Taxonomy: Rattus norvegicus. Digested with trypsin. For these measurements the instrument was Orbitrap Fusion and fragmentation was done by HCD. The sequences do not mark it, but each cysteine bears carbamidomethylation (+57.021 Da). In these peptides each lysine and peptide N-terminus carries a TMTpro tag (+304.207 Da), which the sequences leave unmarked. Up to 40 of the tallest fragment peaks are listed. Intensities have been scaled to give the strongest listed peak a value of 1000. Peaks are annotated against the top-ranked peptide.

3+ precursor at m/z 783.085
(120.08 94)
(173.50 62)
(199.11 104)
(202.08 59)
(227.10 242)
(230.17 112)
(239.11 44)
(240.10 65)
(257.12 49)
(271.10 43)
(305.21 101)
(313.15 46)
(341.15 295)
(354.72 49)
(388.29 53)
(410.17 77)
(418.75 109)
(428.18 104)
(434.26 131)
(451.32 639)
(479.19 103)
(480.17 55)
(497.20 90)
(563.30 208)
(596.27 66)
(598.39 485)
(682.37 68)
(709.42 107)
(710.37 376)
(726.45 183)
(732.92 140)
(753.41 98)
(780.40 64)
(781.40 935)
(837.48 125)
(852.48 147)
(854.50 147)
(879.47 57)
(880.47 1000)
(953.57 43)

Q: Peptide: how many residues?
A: Residues: 15.

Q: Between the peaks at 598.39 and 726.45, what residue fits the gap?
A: gap=128.06; residue=glutamine (Q); residue mass=128.06

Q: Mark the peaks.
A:
451.32	y1 +K
598.39	y2 +F
726.45	y3 +Q
854.50	y4 +Q
953.57	y5 +V
434.26	b1 +E
563.30	b2 +E
710.37	b3 +F
781.40	b4 +A
880.47	b5 +V
709.42	y3-NH3
837.48	y4-NH3
682.37	a3
753.41	a4
852.48	a5
199.11	int(PE-CO)
202.08	int(NS)
227.10	int(PE)
257.12	int(QQ)
341.15	int(PEN)
428.18	int(PENS)
120.08	immonium F
305.21	cleaved tag

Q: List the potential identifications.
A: EEFAVPENSSVQQFK 0.99

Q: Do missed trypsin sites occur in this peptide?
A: There are none.

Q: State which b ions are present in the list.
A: b1, b2, b3, b4 and b5.